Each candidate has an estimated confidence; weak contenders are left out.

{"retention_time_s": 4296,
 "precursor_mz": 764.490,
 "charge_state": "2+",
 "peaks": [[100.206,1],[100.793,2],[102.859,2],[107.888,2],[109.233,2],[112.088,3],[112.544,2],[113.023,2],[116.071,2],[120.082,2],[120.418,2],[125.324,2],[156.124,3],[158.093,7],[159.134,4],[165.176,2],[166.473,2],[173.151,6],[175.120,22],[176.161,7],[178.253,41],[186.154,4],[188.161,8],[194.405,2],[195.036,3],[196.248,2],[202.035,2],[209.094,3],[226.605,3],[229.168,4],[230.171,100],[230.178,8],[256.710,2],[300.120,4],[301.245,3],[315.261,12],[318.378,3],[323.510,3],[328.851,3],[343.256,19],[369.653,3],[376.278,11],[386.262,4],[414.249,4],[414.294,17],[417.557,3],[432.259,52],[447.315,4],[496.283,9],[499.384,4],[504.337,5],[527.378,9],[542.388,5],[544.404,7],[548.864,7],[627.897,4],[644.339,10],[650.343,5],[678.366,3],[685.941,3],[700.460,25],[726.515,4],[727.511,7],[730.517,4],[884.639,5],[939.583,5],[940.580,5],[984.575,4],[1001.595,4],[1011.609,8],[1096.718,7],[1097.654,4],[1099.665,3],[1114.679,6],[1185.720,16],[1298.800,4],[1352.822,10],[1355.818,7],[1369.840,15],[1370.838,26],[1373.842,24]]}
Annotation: {"y1 +R": 175.120, "y4 +SAV": 432.259, "y6 +PD": 644.339, "y7 +K(+229.16)": 1001.595, "y8 +L": 1114.679, "y9 +A": 1185.720, "b1 +(+229.16)-I": 343.256, "b2 +A": 414.294, "b3 +L": 527.378, "b4 +K(+229.16)": 884.639, "b6 +PD": 1096.718, "b6²⁺": 548.864, "b8²⁺ +SA": 627.897, "y1-NH3": 158.093, "y4-H2O": 414.249, "y7-NH3": 984.575, "y8-NH3": 1097.654, "a1": 315.261, "a3": 499.384, "internal PDS": 300.120, "internal ALK(+229.16)": 542.388, "imm R-NH3": 112.088, "whole tag": 230.171}
Possible peptides: {"(+229.16)-IALK(+229.16)PDSAVR": 0.99}
PTMs: a TMT 6/10/11-plex tag on the N-terminus and a TMT 6/10/11-plex tag on K4 | Formula: C63[13C]8H124N16[15N]2O18 | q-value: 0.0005 | Taxon: Desulfitobacterium hafniense | Stretches of unproven order: P5-D6, S7-A8

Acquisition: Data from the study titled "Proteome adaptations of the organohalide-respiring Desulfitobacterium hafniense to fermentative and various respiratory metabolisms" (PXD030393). Origin (species): Desulfitobacterium hafniense DCB-2. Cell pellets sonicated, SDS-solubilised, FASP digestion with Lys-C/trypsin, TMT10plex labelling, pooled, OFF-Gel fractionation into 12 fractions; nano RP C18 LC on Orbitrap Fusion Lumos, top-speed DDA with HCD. Protease: trypsin. Recorded with HCD fragmentation (instrument: Orbitrap Fusion Lumos).